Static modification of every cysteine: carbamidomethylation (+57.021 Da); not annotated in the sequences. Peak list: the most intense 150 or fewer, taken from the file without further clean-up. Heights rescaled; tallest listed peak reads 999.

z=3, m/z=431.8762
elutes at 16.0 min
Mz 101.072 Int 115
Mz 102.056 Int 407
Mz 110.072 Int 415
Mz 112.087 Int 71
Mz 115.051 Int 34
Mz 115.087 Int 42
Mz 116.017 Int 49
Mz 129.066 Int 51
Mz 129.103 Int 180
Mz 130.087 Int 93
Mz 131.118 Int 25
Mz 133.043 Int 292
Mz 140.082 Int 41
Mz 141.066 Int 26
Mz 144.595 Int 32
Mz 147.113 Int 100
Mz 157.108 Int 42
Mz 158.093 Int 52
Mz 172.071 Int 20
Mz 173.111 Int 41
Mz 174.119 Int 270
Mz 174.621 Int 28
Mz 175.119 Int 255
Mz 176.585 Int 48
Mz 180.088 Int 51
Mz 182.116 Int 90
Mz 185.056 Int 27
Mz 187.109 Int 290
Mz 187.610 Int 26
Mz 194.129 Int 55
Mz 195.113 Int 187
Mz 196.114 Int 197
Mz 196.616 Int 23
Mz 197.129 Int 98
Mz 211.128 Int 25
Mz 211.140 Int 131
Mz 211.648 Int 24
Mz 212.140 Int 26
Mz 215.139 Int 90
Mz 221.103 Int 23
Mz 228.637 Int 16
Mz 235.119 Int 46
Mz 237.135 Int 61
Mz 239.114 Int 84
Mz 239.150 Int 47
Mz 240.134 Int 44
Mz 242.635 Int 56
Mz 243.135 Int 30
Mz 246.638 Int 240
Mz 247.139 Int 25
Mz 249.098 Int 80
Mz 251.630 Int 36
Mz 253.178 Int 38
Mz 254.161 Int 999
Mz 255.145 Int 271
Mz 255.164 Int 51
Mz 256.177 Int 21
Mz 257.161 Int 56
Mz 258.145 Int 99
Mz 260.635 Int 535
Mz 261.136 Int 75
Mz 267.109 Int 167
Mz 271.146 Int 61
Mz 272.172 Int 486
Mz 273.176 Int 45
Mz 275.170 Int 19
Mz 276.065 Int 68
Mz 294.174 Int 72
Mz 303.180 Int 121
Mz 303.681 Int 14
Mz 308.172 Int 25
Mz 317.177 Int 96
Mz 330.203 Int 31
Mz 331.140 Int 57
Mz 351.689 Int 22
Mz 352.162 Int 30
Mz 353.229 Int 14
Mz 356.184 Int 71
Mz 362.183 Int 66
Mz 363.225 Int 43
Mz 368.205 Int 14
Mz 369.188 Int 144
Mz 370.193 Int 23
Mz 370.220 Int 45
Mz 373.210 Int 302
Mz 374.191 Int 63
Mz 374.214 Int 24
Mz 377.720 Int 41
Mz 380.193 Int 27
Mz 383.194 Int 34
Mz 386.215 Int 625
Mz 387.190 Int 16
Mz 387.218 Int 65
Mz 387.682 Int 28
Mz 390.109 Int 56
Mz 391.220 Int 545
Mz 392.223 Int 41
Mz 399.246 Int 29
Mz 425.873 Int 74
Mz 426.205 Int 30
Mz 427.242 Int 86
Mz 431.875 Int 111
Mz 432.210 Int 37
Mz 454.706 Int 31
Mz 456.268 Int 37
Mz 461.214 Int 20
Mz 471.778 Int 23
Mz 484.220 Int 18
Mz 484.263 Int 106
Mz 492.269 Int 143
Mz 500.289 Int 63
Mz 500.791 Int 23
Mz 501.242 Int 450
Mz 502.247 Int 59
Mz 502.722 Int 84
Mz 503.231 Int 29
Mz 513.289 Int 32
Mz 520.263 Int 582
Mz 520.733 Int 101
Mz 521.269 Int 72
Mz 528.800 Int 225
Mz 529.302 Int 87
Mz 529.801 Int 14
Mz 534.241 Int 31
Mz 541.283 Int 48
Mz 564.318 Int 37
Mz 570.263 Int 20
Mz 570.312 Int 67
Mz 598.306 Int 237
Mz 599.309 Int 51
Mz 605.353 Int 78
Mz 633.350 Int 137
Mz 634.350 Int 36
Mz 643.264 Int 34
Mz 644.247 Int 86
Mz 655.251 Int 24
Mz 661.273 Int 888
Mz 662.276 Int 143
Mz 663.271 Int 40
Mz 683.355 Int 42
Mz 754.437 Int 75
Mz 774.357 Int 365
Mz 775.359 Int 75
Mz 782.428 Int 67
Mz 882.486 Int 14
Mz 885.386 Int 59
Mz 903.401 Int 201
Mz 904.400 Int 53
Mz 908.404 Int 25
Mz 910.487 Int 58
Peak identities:
- 175.119: y(1) +R
- 272.172: y(2) +P
- 386.215: y(3) +N
- 501.242: y(4) +D
- 661.273: y(5) +C
- 331.140: y(5)++
- 774.357: y(6) +L
- 387.682: y(6)++
- 903.401: y(7) +E
- 520.733: y(8)++ +H
- 254.161: b(2) +RP
- 391.220: b(3) +H
- 196.114: b(3)++
- 520.263: b(4) +E
- 260.635: b(4)++
- 633.350: b(5) +L
- 317.177: b(5)++
- 908.404: b(7) +CD
- 454.706: b(7)++
- 157.108: y(1)-H2O
- 158.093: y(1)-NH3
- 255.145: y(2)-NH3
- 368.205: y(3)-H2O
- 369.188: y(3)-NH3
- 484.220: y(4)-NH3
- 643.264: y(5)-H2O
- 644.247: y(5)-NH3
- 885.386: y(7)-H2O
- 237.135: b(2)-NH3
- 373.210: b(3)-H2O
- 374.191: b(3)-NH3
- 187.109: b(3)-H2O++
- 503.231: b(4)-NH3
- 251.630: b(4)-H2O++
- 308.172: b(5)-H2O++
- 502.722: b(8)-H2O++
- 363.225: a(3)
- 492.269: a(4)
- 605.353: a(5)
- 425.873: p-H2O+++
- 431.875: p+++
- 215.139: int. EL-CO
- 235.119: int. PH
- 239.114: int. HE-CO
- 243.135: int. EL
- 249.098: int. HE-H2O
- 267.109: int. HE
- 276.065: int. CD
- 362.183: int. HEL-H2O
- 380.193: int. HEL
- 390.109: int. CDN
- 102.056: imm E
- 110.072: imm H
- 112.087: imm R-NH3
- 133.043: imm C(cam)
- 187.610: b(3)-H2O++ 13C
- 196.616: b(3)++ 13C
- 255.164: b(2) 13C
- 261.136: b(4)++ 13C
- 273.176: y(2) 13C
- 370.193: y(3)-NH3 13C
- 374.214: b(3)-H2O 13C
- 387.218: y(3) 13C
- 392.223: b(3) 13C
- 426.205: p-H2O+++ 13C
- 432.210: p+++ 13C
- 502.247: y(4) 13C
- 521.269: b(4) 13C
- 634.350: b(5) 13C
- 662.276: y(5) 13C
- 775.359: y(6) 13C
- 904.400: y(7) 13C
Candidate sequences:
1) RPHELCDNPR | almost certain, 99%
PTMs: only the fixed ones
Monoisotopic mass: 1292.6044 Da
Error: +1.8 ppm
Backbone bonds with an ion: 8 of 9
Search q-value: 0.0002

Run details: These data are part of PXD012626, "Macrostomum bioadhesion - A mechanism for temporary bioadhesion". Sample species: Macrostomum lignano. Footprint, tail tissue or PNA pull-down proteins reduced (DTT), alkylated (iodoacetamide), digested with trypsin, chymotrypsin, V8, LysC or LysN, ZipTip C18 cleanup; nano-HPLC C18 column coupled to Q Exactive. Experimental condition: strain: DV1; material: tail tissue; extract: deglycosylated. Enzymatic digestion was performed using trypsin. Fragmentation: HCD; instrument: Q Exactive.